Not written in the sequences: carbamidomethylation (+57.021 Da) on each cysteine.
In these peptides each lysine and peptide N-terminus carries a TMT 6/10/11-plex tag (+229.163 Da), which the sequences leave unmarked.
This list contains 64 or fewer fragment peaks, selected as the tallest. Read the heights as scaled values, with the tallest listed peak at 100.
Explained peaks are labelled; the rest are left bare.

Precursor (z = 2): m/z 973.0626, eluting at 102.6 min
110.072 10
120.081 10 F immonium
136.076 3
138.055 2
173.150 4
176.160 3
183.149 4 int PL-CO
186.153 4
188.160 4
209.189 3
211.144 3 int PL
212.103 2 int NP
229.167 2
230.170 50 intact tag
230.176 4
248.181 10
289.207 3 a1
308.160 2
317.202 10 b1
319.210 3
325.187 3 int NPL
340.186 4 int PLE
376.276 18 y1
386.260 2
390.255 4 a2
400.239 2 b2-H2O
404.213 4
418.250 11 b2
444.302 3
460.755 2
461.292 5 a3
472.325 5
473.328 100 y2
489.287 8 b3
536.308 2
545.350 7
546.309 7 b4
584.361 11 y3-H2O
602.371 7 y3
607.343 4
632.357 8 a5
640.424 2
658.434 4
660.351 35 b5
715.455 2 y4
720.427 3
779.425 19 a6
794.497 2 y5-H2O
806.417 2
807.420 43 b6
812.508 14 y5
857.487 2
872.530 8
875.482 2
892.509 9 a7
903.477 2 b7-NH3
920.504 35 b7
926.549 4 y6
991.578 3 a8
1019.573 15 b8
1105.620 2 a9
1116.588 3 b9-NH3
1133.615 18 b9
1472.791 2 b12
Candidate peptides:
1. STAGNFLVNPLEPK (99%)
Calculated monoisotopic mass: 1944.1086 Da
Precursor error: +1.0 ppm
Matched intensity: 82%
Protein match: SRSF protein kinase 1 (SRPK1, Q96SB4)
Protein positions: 473-486
Protein's organism: Homo sapiens
Order taken from the database: none

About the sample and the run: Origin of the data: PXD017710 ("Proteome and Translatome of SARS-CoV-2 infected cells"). Sample origin: Homo sapiens. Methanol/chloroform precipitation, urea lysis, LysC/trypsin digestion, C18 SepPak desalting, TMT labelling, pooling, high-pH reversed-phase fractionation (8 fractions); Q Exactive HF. Recorded for this sample: run type: fraction series; material: cells; fraction: 6. Digestion protease: trypsin. The fragmentation method was HCD, and the measurements were made on Q Exactive HF.